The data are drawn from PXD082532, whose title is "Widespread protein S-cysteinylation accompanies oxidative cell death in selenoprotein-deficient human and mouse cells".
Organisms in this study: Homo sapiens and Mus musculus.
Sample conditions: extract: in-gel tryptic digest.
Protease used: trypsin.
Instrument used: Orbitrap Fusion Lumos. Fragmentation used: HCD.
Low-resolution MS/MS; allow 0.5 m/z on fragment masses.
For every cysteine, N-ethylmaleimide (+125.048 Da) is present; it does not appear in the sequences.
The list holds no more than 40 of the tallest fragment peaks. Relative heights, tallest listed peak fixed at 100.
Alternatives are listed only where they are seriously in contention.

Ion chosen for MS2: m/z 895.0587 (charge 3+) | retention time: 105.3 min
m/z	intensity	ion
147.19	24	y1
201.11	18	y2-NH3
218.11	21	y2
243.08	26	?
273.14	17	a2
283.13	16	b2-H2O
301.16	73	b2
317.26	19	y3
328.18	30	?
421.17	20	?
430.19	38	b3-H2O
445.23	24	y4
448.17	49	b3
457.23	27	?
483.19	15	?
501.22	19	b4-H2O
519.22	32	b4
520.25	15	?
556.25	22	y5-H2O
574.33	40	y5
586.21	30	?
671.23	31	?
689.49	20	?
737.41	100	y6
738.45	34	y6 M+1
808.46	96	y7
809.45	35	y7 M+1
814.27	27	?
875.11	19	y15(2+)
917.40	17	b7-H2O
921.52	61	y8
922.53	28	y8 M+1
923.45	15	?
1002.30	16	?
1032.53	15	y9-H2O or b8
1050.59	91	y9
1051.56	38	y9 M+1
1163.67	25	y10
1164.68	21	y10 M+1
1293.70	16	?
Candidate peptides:
#1 [Acetyl]-EEFASTCPDDEEIELAYEQVAK 75%
Observed mass: 2682.154 Da